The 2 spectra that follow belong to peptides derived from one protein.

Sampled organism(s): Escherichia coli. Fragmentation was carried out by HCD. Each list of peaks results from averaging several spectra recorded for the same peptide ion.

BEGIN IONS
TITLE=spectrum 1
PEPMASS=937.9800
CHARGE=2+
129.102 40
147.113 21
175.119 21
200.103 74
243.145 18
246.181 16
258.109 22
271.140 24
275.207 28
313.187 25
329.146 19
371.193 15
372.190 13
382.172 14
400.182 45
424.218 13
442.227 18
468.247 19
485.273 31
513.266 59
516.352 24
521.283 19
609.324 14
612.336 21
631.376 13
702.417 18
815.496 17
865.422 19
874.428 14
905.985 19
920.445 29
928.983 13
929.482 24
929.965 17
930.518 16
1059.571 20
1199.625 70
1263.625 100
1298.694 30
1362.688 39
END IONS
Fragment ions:
y1 +K 147.113
y2 +K 275.207
y4 +QI 516.352
y5 +D 631.376
y6 +A 702.417
y7 +L 815.496
y8 +D 930.518
y9 +E 1059.571
y11 +GM[Oxidation] 1263.625
y12 +V 1362.688
b3 +AAG 200.103
b4 +A 271.140
b5 +E 400.182
b6 +L 513.266
b7 +V 612.336
y1-H2O 129.102
y9-H2O++ 521.283
y11-CH4SO 1199.625
y12-CH4SO 1298.694
b5-H2O 382.172
a4 243.145
a5 372.190
a6 485.273
precursor-CH4SO++ 905.985
precursor-H2O++ 928.983
internal-GAE 258.109
internal-AGAE 329.146
internal-GAEL 371.193
precursor-H2O++ isotope 929.482
Shortlist:
1. AAGAELVGM[Oxidation]EDLADQIKK	confident

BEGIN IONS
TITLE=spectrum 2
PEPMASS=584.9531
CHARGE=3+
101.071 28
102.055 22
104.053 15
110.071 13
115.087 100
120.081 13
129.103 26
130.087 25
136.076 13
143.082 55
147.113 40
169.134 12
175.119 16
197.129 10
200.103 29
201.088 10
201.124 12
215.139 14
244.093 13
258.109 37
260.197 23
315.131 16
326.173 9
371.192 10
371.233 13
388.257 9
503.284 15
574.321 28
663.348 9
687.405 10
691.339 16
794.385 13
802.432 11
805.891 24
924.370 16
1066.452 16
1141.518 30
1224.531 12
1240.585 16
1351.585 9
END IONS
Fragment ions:
y1 +K 147.113
y2 +I 260.197
y3 +Q 388.257
y4 +D 503.284
y5 +A 574.321
y6 +L 687.405
y7 +D 802.432
y10 +GME[Cation:Na] 1141.518
y11 +V 1240.585
y15++ 805.891
b2 +AA 143.082
b3 +G 200.103
b11 1066.452
y1-H2O 129.103
y1-NH3 130.087
y3-NH3 371.233
a2 115.087
internal-AE 201.088
internal-DQ 244.093
internal-GAE 258.109
internal-ADQ 315.131
internal-GAEL 371.192
Q immonium 101.071
E immonium 102.055
M immonium 104.053
Shortlist:
1. AAGAELVGMEDLADQIK, carrying a sodium ion in place of a proton (+21.982 Da) at an undetermined site	confident

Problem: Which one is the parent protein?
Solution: Large ribosomal subunit protein uL1 (rplA, P0A7L0).

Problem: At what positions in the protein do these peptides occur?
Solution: AAGAELVGMEDLADQIK (89-105), AAGAELVGMEDLADQIKK (89-106).

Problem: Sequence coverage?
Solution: 18 of its 234 residues (8%).